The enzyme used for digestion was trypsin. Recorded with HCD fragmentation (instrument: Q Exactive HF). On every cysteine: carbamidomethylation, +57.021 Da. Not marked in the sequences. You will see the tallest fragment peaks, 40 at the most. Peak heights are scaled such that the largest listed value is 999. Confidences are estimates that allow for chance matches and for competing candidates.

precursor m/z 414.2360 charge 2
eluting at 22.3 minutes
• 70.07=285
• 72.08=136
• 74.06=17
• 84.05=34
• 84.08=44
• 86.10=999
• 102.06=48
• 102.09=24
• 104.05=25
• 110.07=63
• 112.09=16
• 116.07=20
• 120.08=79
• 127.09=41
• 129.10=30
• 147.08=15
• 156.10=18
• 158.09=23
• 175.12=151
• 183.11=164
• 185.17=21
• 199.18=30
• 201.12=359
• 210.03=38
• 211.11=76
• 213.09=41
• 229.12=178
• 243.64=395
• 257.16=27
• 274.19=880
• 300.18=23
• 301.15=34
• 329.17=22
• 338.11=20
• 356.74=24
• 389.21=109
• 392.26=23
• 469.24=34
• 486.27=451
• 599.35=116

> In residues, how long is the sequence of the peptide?
7 amino acid residues.

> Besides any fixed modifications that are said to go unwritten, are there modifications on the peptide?
Negative.

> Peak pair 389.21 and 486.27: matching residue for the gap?
Gap 97.06: proline (P), residue mass 97.05.

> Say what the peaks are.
[(86.10, "immonium L/I"), (274.19, "y2+"), (486.27, "y4+"), (243.64, "y4++"), (201.12, "a2+"), (70.07, "immonium P"), (229.12, "b2+"), (175.12, "y1+"), (72.08, "immonium V"), (599.35, "y5+"), (389.21, "y3+"), (211.11, "b2-H2O+"), (102.06, "a1+"), (213.09, "int PD"), (84.05, "immonium E-H2O"), (469.24, "y4-NH3+"), (257.16, "y2-NH3+"), (300.18, "y5++"), (158.09, "y1-NH3+"), (112.09, "immonium R-NH3")]

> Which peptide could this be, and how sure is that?
- EVLPDVR (99%)

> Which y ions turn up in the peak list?
y1, y2, y3, y4 and y5.